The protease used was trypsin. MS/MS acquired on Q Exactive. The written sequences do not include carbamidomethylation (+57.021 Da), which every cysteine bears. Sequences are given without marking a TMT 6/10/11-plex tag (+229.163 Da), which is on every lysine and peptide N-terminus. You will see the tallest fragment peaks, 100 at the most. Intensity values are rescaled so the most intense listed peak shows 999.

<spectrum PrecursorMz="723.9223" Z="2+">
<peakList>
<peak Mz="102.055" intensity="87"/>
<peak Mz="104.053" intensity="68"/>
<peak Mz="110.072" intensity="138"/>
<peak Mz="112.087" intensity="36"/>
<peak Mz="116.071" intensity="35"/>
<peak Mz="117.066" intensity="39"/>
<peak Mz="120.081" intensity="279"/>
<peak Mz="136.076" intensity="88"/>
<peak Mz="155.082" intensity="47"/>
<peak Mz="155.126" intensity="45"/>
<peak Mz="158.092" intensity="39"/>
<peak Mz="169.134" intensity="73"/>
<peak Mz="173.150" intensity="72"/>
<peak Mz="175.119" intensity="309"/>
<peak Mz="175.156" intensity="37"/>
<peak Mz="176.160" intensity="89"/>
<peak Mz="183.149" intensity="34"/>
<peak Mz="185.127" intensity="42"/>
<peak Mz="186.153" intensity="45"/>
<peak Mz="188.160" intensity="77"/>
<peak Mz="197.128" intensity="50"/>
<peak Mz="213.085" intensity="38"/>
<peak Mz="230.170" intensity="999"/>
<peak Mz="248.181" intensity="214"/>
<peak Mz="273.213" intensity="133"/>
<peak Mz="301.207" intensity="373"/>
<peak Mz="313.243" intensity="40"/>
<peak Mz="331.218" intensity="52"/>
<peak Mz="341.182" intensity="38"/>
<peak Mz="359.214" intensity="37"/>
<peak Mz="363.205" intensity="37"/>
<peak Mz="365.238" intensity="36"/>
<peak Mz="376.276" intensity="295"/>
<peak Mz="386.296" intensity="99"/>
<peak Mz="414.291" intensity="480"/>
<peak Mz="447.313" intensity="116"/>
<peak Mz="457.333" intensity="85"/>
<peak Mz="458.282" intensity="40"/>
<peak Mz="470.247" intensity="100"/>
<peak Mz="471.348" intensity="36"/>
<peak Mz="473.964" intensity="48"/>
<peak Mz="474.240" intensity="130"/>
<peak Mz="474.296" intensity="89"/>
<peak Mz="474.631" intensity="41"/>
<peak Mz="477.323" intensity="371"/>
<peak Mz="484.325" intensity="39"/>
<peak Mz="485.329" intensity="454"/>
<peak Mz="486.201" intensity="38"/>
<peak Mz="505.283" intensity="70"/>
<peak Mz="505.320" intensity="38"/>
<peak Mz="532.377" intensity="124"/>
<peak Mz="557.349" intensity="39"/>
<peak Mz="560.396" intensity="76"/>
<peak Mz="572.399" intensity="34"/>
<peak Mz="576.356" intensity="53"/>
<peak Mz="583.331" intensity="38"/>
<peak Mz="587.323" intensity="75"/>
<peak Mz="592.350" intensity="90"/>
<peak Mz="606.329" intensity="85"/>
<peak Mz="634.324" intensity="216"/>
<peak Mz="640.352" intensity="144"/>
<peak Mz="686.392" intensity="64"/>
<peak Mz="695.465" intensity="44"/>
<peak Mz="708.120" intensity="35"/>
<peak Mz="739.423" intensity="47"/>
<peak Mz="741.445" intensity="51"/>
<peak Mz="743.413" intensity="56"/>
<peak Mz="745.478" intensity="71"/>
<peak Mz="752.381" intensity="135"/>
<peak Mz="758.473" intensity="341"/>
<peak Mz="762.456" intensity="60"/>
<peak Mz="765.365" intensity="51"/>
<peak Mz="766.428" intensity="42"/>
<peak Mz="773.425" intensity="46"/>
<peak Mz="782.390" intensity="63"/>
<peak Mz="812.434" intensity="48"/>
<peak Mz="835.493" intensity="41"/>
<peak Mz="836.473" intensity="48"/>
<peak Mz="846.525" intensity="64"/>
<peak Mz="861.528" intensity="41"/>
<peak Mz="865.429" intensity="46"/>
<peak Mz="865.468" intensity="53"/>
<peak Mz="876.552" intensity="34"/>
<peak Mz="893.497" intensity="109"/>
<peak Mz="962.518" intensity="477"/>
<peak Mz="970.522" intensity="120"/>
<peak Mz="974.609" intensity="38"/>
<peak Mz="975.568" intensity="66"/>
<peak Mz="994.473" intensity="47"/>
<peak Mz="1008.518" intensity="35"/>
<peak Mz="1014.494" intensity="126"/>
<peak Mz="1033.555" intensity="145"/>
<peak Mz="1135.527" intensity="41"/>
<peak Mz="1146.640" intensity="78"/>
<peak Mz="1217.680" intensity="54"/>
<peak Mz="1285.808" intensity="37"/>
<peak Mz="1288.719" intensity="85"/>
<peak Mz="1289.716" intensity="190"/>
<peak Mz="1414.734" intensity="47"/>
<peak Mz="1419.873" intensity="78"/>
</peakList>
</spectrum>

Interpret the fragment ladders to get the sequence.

Precursor: m/z 723.9223; charge: 2+; neutral mass: 1445.830 Da.

y ladder (C-terminus first), start = water + proton (19.018):
y1 376.276: +357.258 = K(+229.16)
y2 477.323: +101.047 = T
y3 592.350: +115.027 = D
y4 752.381: +160.031 = C(+57.02)
y5 865.468: +113.087 = L/I
y6 962.518: +97.050 = P
y7 1033.555: +71.037 = A
y8 1146.640: +113.085 = L/I
Step from the last y ion to MH+: 300.20 = A with the terminal +229.16

The b ions, taken from the N-terminus, build up from a proton (1.007):
b1 301.207: +300.200 = A with the terminal +229.16
b2 414.291: +113.084 = L/I
b3 485.329: +71.038 = A
b5 695.465: +210.136 = a gap consistent with L/I + P
b7 970.522: +275.057 = a gap consistent with C(+57.02) + D
Last b ion to MH+ minus water: 458.30 = a gap consistent with K(+229.16) + T

Answer: the peptide is ALAPLCDTK, with calculated mass 1445.832 Da. The masses do not tell L from I, so that choice is not read from the ladders.

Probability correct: 99%
Fragment ions: intact tag 230.170 | a1 273.213 | b1 301.207 | y1 376.276 | a2 386.296 | b2 414.291 | a3 457.333 | y2 477.323 | b3 485.329 | internal-PLCD 486.201 | y3 592.350 | b5 695.465 | y4 752.381 | y5 865.468 | y6 962.518 | b7 970.522 | y7 1033.555 | y8 1146.640